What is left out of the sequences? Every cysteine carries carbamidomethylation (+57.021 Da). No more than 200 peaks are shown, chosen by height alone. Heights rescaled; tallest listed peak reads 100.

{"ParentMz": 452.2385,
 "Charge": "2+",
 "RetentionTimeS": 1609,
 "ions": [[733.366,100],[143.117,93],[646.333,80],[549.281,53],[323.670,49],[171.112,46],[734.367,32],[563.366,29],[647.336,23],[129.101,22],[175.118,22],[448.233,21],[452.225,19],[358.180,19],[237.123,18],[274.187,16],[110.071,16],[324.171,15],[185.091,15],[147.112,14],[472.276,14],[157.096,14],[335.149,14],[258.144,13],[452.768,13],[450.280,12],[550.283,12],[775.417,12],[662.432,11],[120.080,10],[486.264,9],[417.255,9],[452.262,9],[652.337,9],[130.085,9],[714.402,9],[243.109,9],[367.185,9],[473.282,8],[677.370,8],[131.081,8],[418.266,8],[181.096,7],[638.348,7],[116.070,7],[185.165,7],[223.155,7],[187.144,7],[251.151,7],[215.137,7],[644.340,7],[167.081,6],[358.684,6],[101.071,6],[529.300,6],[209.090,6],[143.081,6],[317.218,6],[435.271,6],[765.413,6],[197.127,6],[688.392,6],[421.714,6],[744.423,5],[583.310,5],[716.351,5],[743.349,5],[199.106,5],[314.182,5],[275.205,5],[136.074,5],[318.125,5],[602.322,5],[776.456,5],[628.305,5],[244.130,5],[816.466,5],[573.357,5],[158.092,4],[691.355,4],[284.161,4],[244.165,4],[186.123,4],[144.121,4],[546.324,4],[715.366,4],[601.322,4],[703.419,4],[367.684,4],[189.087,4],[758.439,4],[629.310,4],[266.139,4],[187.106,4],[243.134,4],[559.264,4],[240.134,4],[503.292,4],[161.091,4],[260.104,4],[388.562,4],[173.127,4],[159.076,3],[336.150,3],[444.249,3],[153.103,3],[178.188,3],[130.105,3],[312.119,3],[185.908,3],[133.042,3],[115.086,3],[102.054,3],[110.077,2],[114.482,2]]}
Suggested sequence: AVSPTICR
Estimated confidence: firm, 99%
Elemental formula: C37H66N12O12S | Calculated monoisotopic mass: 902.4644 Da | Intensity explained: 56% | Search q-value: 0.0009 | Order not fixed by the main ion series: A1-V2
Annotation:
733.366: y6
143.117: a2
646.333: y5
549.281: y4
323.670: y5^2
171.112: b2
734.367: y6 isotope
647.336: y5 isotope
175.118: y1
448.233: y3
358.180: y6-18^2
324.171: y5^2 isotope
185.091: internal SP
157.096: internal SP-28
335.149: y2
258.144: b3
550.283: y4 isotope
367.185: y6^2
181.096: internal PT-18
187.144: internal TI-28
215.137: internal TI
167.081: internal SP-18
358.684: y6-18^2 isotope
197.127: internal TI-18
199.106: internal PT
318.125: y2-17
158.092: y1-17
284.161: internal VSP
144.121: a2 isotope
367.684: y6^2 isotope
266.139: y4-18^2
187.106: internal VS
240.134: b3-18
336.150: y2 isotope
153.103: b2-18
133.042: immonium C(cam)

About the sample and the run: In terms of species, the sample is from Homo sapiens. Label-free quantitative proteomics of organelle (mitochondria)-enriched fractions of retinal pigment epithelium from human donor eyes, comparing donors without AMD (Minnesota Grading System stage 1) with donors with early AMD (stage 2). The aim is to find dysregulation of the RPE mitochondrial proteome during the transition from healthy aging to early AMD. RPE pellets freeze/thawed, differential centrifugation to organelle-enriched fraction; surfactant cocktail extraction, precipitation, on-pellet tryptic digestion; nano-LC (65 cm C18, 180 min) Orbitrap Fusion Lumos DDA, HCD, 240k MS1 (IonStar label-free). Sample conditions: material: retinal pigment epithelium, organelle-enriched fraction; clinical group: no AMD (Minnesota Grading System stage 1). The enzyme used for digestion was trypsin. The peptides were measured on Orbitrap Fusion Lumos.